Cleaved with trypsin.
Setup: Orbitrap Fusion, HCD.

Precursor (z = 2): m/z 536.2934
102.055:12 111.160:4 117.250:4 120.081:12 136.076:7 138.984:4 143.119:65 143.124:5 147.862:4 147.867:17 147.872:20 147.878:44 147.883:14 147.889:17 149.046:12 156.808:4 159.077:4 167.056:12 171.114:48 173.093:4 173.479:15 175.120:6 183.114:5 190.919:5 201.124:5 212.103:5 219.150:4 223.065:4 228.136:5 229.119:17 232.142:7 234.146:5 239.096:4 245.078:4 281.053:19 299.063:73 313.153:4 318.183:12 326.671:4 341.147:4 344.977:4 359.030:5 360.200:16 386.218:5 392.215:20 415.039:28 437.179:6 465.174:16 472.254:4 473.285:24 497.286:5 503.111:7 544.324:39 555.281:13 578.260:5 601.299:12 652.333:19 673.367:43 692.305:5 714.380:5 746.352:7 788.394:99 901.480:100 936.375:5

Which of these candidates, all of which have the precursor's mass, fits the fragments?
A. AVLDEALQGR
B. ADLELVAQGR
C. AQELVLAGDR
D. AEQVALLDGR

Pick A, AVLDEALQGR. Matched b and y ion counts: 9 for A, 3 for B, 1 for C and 2 for D.

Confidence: 99%
Marked peaks: imm E 102.055, a2 143.119, b2 171.114, y1 175.120, int LD-CO 201.124, int LD 229.119, y2 232.142, int DE 245.078, y3 360.200, y4 473.285, y5 544.324, y6 673.367, y7 788.394, y8 901.480